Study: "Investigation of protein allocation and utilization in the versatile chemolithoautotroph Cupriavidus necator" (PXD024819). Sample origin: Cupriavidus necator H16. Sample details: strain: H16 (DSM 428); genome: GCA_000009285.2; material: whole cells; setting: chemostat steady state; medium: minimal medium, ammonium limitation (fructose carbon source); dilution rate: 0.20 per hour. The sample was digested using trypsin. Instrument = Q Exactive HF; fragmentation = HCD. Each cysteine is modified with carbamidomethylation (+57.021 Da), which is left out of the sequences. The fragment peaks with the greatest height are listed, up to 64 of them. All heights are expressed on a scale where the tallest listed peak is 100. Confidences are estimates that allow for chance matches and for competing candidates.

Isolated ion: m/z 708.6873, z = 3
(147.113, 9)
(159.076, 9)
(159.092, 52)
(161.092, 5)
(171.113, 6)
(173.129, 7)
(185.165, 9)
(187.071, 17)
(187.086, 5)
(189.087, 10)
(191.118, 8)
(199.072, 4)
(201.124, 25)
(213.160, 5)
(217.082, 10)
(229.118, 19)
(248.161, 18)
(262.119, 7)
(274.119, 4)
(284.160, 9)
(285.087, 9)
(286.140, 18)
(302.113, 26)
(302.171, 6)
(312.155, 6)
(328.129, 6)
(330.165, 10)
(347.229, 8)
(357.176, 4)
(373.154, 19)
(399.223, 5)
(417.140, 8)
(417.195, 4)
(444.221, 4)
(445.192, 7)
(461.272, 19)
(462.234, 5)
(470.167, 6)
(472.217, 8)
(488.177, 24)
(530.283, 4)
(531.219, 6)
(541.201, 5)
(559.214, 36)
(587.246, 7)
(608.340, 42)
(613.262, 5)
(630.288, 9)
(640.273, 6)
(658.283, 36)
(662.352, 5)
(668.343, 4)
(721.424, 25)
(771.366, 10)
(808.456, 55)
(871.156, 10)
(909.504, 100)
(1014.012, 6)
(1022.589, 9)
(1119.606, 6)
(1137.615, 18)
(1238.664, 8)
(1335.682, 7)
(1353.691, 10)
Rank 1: ADWDAVIDTN[+0.9840]LTSLFNVTK
Posterior probability: 99%
Theoretical neutral mass: 2123.0423 Da | Share of listed intensity explained: 92% | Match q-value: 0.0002 | Source protein: Acetoacetyl-CoA reductase (phaB, P14697) | Position in protein: 103-121 | Taxon: Cupriavidus necator | Stretches of unproven order: A1-D2
Fragment ions:
(147.113, 9) (y1)
(159.076, 9) (a2)
(159.092, 52) (immonium W)
(161.092, 5) (TS-CO internal)
(171.113, 6) (AV internal)
(173.129, 7) (SL-CO internal)
(185.165, 9) (VI-CO internal)
(187.071, 17) (b2)
(187.086, 5) (n/a)
(189.087, 10) (TS internal)
(191.118, 8) (n/a)
(199.072, 4) (DT-H2O internal)
(201.124, 25) (SL internal)
(213.160, 5) (VI internal)
(217.082, 10) (DT internal)
(229.118, 19) (ID internal)
(248.161, 18) (y2)
(262.119, 7) (FN internal)
(274.119, 4) (DW-CO internal)
(284.160, 9) (LTS-H2O internal)
(285.087, 9) (n/a)
(286.140, 18) (DAV internal)
(302.113, 26) (DW internal)
(302.171, 6) (LTS internal)
(312.155, 6) (IDT-H2O internal)
(328.129, 6) (n/a)
(330.165, 10) (IDT internal)
(347.229, 8) (y3)
(357.176, 4) (n/a)
(373.154, 19) (b3)
(399.223, 5) (DAVI internal)
(417.140, 8) (DWD internal)
(417.195, 4) (N[+0.9840]LTS internal)
(444.221, 4) (n/a)
(445.192, 7) (IDTN[+0.9840] internal)
(461.272, 19) (y4)
(462.234, 5) (SLFN internal)
(470.167, 6) (b4-H2O)
(472.217, 8) (WDAV internal)
(488.177, 24) (b4)
(530.283, 4) (n/a)
(531.219, 6) (a5)
(541.201, 5) (b5-H2O)
(559.214, 36) (b5)
(587.246, 7) (n/a)
(608.340, 42) (y5)
(613.262, 5) (n/a)
(630.288, 9) (a6)
(640.273, 6) (b6-H2O)
(658.283, 36) (b6)
(662.352, 5) (n/a)
(668.343, 4) (y12-H2O^2)
(721.424, 25) (y6)
(771.366, 10) (b7)
(808.456, 55) (y7)
(871.156, 10) (n/a)
(909.504, 100) (y8)
(1014.012, 6) (n/a)
(1022.589, 9) (y9)
(1119.606, 6) (y10-H2O)
(1137.615, 18) (y10)
(1238.664, 8) (y11)
(1335.682, 7) (y12-H2O)
(1353.691, 10) (y12)